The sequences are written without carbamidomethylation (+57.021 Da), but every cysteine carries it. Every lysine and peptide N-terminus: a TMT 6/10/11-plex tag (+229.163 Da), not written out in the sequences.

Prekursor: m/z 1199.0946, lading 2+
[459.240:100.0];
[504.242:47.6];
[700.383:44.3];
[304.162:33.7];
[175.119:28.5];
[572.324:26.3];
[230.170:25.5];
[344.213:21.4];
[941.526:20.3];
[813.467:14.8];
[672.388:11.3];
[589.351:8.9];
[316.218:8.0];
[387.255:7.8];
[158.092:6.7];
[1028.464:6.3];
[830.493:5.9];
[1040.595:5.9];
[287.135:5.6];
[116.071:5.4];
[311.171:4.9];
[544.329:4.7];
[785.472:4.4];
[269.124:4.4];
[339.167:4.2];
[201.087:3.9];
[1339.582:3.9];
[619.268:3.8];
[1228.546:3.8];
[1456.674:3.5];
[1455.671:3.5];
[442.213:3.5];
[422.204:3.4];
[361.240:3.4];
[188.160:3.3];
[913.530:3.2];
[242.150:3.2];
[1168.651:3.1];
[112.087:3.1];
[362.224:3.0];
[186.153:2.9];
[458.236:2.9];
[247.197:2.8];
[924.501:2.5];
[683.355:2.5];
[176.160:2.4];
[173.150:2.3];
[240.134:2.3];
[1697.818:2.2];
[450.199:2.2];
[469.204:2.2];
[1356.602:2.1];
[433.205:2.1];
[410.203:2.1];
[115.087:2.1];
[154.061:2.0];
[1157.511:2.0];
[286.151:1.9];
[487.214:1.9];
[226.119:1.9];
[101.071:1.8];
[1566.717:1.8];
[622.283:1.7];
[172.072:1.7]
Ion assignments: y1 (175.119), y2 (304.162), y3 (433.205), y4 (504.242), y5 (619.268), b1 (344.213), b2 (459.240), b3 (572.324), b4 (700.383), b5 (813.467), b6 (941.526), b7 (1040.595), y1-NH3 (158.092), y2-H2O (286.151), y2-NH3 (287.135), y4-NH3 (487.214), y10-H2O (1028.464), y11-H2O (1157.511), y12-H2O (1228.546), y13-H2O (1339.582), y15-H2O (1566.717), b2-NH3 (442.213), b4-NH3 (683.355), b6-NH3 (924.501), a1 (316.218), a3 (544.329), a4 (672.388), a5 (785.472), a6 (913.530), internal AE (201.087), internal LQ (242.150), internal QVQ(-17.03) (339.167), internal QVQ(-17.03)A (410.203), immonium Q (101.071), immonium R-NH3 (112.087), cleaved tag (230.170)
Interpretation: NDLQLQVQ(-17.03)AEADGLADAEER (prob. 0.55)
Observed mass: 2396.175 Da

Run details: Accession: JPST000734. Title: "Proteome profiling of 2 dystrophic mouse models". This one is from Mus musculus. Sample details: strain: C57BL/6 background; material: tibialis anterior muscle; health: mixed: healthy and Duchenne muscular dystrophy models; time: 80 weeks of age; multiplexed genotypes: wild type, mdx, mdx52 (3 mice each); fraction: IEF fraction 07. Peptides were produced with trypsin as the protease. Measured on Q Exactive (HCD).